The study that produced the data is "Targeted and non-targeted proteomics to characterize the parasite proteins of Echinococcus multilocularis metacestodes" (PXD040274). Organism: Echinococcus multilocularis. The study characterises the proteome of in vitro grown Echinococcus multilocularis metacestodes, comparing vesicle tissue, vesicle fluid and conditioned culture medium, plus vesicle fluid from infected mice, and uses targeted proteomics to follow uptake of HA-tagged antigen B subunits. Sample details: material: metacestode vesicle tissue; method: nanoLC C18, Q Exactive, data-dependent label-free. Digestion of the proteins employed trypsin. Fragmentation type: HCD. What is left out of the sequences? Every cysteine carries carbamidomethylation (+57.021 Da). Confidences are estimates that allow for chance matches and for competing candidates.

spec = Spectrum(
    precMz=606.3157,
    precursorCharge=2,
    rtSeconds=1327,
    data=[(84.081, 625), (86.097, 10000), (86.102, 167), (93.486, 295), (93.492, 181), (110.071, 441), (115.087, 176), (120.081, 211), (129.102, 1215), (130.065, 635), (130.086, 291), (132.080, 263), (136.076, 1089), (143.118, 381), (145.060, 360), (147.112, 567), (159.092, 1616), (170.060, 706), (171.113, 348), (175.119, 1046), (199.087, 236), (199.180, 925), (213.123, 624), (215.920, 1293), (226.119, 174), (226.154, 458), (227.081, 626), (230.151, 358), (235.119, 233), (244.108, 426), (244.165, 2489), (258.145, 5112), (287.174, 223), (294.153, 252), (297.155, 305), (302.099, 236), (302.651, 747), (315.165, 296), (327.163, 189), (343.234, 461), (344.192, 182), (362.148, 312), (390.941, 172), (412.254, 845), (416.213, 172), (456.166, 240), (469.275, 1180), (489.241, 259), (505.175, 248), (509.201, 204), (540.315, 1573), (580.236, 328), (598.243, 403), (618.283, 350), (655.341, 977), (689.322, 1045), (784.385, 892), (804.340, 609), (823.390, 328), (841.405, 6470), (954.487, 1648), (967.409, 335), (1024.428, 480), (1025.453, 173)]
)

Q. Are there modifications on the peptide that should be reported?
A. No, nothing to report.

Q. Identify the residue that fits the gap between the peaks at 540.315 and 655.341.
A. Observed 115.026, residue mass 115.027, matched to aspartate (D).

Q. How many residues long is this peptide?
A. 13 amino acid residues.

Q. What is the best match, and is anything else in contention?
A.
* SGLIGEDAGPAPK - near certain, 99%

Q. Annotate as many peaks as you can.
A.
147.112	y1
244.165	y2
412.254	y4
469.275	y5
540.315	y6
655.341	y7
784.385	y8
841.405	y9
954.487	y10
145.060	b2
258.145	b3
129.102	y1-18
130.086	y1-17
226.154	y2-18
823.390	y9-18
230.151	a3
143.118	internal GL-28
171.113	internal GL
226.119	internal AGP
297.155	internal AGPA
302.099	internal GED
84.081	immonium K-17
86.097	immonium L/I

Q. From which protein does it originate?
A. UDP-glucose 4-epimerase (EmuJ_000984800, A0A068YIL7), residues 193 to 205.